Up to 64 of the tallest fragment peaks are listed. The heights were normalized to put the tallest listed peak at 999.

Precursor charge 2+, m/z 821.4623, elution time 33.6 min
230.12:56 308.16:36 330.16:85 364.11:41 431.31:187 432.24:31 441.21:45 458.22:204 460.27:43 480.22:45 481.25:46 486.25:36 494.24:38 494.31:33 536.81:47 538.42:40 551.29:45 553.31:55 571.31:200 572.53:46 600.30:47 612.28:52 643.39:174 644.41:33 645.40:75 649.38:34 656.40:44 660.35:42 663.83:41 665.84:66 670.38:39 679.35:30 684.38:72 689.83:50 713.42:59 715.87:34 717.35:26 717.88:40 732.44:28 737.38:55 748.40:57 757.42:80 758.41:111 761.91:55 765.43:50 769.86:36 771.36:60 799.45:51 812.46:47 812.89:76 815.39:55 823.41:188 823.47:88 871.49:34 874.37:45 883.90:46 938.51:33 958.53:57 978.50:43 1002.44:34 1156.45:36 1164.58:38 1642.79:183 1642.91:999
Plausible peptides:
1) TDLQLISIDPDKRK: 99%
PTMs: none | Share of listed intensity explained: 28% | Protein: N-acetyl-gamma-glutamyl-phosphate reductase (argC, B8H555) | Taxon: Caulobacter vibrioides | Precursor neutral mass: 1640.910 Da
Explained peaks:
* 431.31 = y3
* 643.39 = y5
* 758.41 = y6
* 871.49 = y7
* 958.53 = y8
* 713.42 = y12++
* 330.16 = b3
* 458.22 = b4
* 571.31 = b5
* 684.38 = b6
* 748.40 = b13++
* 553.31 = b5-H2O
* 656.40 = a6
* 812.46 = prec-H2O++

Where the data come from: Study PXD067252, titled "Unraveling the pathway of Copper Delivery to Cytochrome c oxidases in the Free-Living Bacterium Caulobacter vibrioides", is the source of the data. Source species: Caulobacter vibrioides NA1000. Experimental condition: strain: NA1000; material: whole cells. The proteins had been digested by trypsin. Analysis was carried out on timsTOF Pro.